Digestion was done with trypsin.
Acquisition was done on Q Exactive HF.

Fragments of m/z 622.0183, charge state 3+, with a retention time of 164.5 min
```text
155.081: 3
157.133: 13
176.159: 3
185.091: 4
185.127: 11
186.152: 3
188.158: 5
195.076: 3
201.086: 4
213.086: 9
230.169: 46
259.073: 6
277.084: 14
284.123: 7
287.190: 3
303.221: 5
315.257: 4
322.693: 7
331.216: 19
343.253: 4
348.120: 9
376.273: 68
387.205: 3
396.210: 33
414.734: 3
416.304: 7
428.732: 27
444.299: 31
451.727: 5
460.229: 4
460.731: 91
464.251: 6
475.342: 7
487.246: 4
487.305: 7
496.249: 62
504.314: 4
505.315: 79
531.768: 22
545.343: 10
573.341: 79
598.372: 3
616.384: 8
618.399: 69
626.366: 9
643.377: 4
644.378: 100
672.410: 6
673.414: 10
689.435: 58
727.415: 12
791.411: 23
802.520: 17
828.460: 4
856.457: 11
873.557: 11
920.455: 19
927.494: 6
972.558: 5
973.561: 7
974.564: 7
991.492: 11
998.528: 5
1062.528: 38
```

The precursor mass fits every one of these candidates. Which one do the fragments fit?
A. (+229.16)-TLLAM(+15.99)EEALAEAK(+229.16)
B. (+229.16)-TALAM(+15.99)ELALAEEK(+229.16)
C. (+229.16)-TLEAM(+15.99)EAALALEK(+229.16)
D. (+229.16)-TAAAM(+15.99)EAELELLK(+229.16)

Option C: (+229.16)-TLEAM(+15.99)EAALALEK(+229.16).

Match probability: 99%
Ions assigned:
157.13	internal-AL-28
185.13	internal-AL
201.09	internal-EA
230.17	intact tag
259.07	internal-M(+15.99)E-18
277.08	internal-M(+15.99)E
303.22	a1
331.22	b1
348.12	internal-EAM(+15.99)
376.27	y1
416.30	a2
444.30	b2
487.31	y2-18
505.32	y2
545.34	a3
573.34	b3
616.38	a4
618.40	y3
626.37	b4-18
644.38	b4
672.41	y4-17
689.44	y4
727.42	b5-64
791.41	b5
802.52	y5
856.46	b6-64
873.56	y6
920.46	b6
927.49	b7-64
991.49	b7
998.53	b8-64
1062.53	b8